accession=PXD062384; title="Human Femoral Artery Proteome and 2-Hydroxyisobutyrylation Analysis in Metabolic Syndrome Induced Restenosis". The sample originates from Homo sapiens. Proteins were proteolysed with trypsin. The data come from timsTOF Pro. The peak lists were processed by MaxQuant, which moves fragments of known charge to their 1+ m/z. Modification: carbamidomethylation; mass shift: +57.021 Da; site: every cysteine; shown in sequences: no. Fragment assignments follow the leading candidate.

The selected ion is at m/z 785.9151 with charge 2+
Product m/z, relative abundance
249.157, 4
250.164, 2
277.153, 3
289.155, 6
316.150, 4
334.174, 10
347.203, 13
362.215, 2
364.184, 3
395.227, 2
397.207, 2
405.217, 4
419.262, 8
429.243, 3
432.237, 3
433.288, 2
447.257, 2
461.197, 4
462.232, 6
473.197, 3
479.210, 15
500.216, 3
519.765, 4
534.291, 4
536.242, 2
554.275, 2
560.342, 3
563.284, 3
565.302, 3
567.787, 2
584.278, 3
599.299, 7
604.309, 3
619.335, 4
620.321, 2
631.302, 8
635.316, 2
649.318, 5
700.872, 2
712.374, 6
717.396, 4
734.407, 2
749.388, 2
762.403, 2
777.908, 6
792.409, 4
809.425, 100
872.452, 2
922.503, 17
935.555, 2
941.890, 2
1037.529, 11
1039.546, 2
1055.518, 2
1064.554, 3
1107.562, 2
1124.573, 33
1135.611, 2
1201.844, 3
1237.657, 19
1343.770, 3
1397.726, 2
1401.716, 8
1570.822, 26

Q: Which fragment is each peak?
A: y3 +ATR at 347.203; y4 +D at 462.232; y5 +H at 599.299; y6 +L at 712.374; y7 +P at 809.425; y7^2 at 405.217; y8 +I at 922.503; y9 +D at 1037.529; y10 +S at 1124.573; y11 +L at 1237.657; y11^2 at 619.335; y12^2 +Y at 700.872; b3 +GLY at 334.174; b4 +L at 447.257; b5 +S at 534.291; b6 +D at 649.318; b7 +I at 762.403; y7-17 at 792.409; y10-17 at 1107.562; y10-17^2 at 554.275; b4-18 at 429.243; b6-18 at 631.302; a7 at 734.407; precursor at 1570.822; internal LY at 277.153; internal LSD at 316.150; internal YLS at 364.184; internal YLSD at 479.210; internal PLHDAT at 635.316

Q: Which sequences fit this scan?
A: GLYLSDIPLHDATR
Conf.: near certain, 99%